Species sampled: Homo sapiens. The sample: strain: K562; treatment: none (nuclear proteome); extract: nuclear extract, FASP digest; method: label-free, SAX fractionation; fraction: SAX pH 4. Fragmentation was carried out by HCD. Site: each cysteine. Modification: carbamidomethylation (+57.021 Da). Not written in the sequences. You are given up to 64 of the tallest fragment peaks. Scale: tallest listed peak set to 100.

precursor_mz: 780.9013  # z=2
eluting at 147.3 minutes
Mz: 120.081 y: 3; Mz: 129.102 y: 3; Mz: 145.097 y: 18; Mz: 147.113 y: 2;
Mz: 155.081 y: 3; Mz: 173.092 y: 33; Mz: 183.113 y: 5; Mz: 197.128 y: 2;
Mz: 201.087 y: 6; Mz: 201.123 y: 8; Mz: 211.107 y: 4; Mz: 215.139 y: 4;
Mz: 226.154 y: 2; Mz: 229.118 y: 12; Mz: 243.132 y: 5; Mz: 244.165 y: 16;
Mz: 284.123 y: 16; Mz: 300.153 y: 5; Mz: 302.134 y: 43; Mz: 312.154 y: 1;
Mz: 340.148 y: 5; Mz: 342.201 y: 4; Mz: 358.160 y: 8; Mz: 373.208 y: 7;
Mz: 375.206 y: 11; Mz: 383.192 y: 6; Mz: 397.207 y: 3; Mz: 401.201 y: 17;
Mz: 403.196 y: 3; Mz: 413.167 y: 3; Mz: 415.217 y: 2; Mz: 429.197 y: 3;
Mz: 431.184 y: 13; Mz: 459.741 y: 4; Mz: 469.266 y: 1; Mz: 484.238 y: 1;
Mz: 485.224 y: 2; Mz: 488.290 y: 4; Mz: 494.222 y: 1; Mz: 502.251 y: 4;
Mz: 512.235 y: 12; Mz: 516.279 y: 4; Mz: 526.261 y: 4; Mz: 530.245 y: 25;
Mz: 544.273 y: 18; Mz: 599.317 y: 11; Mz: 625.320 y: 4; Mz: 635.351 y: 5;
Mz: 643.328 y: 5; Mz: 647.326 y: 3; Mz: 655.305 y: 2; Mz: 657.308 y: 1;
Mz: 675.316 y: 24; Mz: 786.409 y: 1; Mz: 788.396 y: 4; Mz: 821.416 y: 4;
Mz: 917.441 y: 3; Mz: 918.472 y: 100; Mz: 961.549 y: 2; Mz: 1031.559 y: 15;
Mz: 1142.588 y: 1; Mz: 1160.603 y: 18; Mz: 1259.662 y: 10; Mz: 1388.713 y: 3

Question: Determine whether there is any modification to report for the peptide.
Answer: Modifications to report: none.

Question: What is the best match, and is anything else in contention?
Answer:
#1 TAEVEIPGEFLMPK, 99%

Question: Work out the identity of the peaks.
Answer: Imm-F (120.081), y1-H2O (129.102), a2 (145.097), y1 (147.113), b2-H2O (155.081), b2 (173.092), AE internal (201.087), EV-CO internal (201.123), EV-H2O internal (211.107), EI-CO internal (215.139), y2-H2O (226.154), EV internal (229.118), EI internal (243.132), y2 (244.165), b3-H2O (284.123), AEV internal (300.153), b3 (302.134), EVE-H2O internal (340.148), VEI internal (342.201), EVE internal (358.160), a4 (373.208), y3 (375.206), b4-H2O (383.192), EIPG internal (397.207), b4 (401.201), AEVE internal (429.197), y8++ (459.741), y4 (488.290), a5 (502.251), b5-H2O (512.235), y9++ (516.279), b5 (530.245), PGEFL internal (544.273), b6-H2O (625.320), y5 (635.351), b6 (643.328), PGEFLM internal (675.316), y7 (821.416), y8 (918.472), y9 (1031.559), y10-H2O (1142.588), y10 (1160.603), y11 (1259.662), y12 (1388.713)

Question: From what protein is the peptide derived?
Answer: Transformation/transcription domain-associated protein (TRRAP, Q9Y4A5), residues 3475 to 3488.